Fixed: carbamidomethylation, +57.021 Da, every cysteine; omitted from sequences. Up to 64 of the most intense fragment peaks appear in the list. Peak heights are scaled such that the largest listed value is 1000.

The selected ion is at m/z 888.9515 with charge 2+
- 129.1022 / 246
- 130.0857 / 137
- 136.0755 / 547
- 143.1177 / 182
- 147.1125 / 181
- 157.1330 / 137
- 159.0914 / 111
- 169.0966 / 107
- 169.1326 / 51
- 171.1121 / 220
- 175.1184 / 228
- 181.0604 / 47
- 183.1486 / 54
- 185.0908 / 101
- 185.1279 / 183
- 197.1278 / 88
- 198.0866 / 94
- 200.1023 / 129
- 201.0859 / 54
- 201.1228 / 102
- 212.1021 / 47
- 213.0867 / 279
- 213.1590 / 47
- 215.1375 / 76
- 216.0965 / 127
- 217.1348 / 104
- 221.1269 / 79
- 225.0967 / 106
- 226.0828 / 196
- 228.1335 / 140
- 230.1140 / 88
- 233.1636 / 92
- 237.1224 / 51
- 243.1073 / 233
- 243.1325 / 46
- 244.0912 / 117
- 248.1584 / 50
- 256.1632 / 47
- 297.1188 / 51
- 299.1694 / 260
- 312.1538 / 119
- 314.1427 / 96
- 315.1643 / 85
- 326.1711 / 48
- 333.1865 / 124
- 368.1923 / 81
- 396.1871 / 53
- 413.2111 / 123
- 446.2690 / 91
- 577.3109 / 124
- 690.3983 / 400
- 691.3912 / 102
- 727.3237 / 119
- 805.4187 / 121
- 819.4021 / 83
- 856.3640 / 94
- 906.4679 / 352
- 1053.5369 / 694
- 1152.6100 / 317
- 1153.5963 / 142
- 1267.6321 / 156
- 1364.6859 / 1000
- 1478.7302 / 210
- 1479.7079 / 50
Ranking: {"VAQNPDVFTDIMIASR": "99%"}
Calculated monoisotopic mass: 1775.8876 Da
Bonds covered: 13 of 15
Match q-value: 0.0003
Precursor neutral mass: 1775.888 Da
Peak assignments:
a2: 143.1177
int IA-CO: 157.1330
b2: 171.1121
y1: 175.1184
int PD-CO: 185.0908
int IA: 185.1279
int AQ: 200.1023
int NP: 212.1021
int PD: 213.0867
int QN: 243.1073
b3: 299.1694
int PDV: 312.1538
int AQN: 314.1427
y3: 333.1865
b4-NH3: 396.1871
b4: 413.2111
y4: 446.2690
y5: 577.3109
y6: 690.3983
y7: 805.4187
y8: 906.4679
y9: 1053.5369
y10: 1152.6100
y11: 1267.6321
y12: 1364.6859
y13: 1478.7302

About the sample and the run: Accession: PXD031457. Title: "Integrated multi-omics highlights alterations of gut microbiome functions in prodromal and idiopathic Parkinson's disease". Experimental condition: organism: human gut metagenome; material: feces. The protease here was trypsin. Instrument = Q Exactive HF.